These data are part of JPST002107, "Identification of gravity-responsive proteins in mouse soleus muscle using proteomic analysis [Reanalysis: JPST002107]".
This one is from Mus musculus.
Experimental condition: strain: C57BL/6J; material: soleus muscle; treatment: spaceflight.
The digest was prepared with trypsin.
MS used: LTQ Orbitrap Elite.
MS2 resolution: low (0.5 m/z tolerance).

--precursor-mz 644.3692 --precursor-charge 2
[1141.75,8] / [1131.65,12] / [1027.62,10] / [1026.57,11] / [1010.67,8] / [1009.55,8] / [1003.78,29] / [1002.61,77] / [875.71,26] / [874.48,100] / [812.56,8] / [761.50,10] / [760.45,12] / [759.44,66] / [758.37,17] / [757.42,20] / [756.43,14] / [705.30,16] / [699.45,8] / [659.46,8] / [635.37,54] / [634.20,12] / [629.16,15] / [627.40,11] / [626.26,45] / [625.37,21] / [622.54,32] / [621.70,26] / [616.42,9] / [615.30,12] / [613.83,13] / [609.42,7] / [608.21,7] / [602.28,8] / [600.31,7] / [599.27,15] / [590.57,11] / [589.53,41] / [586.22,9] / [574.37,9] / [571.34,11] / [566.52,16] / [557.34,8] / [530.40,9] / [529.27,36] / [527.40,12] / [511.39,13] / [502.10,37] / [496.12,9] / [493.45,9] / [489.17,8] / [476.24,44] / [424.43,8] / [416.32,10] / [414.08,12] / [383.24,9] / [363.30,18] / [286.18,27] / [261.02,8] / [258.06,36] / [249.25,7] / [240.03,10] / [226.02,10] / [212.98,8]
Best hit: [+57.0215]-VEKDGLILTSR
Confidence in the match: fairly confident
Modifications: carbamidomethylation on the N-terminus
Calculated mass: 1286.7194 Da
Precursor mass error: +3.4 ppm
Bonds covered: 9 of 10
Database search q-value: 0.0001
Protein: Parkinson disease protein 7 homolog (Park7, Q99LX0)
Location: 146-156
Organism: Mus musculus
Observed mass: 1286.724 Da
Order not shown by the fragments: S10-R11
Peak identities:
| m/z | ion |
|---|---|
| 363.30 | y3 |
| 476.24 | y4 |
| 589.53 | y5 |
| 759.44 | y7 |
| 874.48 | y8 |
| 1002.61 | y9 |
| 502.10 | y9++ |
| 1131.65 | y10 |
| 566.52 | y10++ |
| 286.18 | b2 |
| 529.27 | b4 |
| 586.22 | b5 |
| 699.45 | b6 |
| 812.56 | b7 |
| 1026.57 | b9 |
| 571.34 | y5-H2O |
| 1009.55 | b9-NH3 |
| 258.06 | a2 |
| 635.37 | p-H2O++ |
| 530.40 | b4 13C |
| 590.57 | y5 13C |
| 760.45 | y7 13C |
| 1003.78 | y9 13C |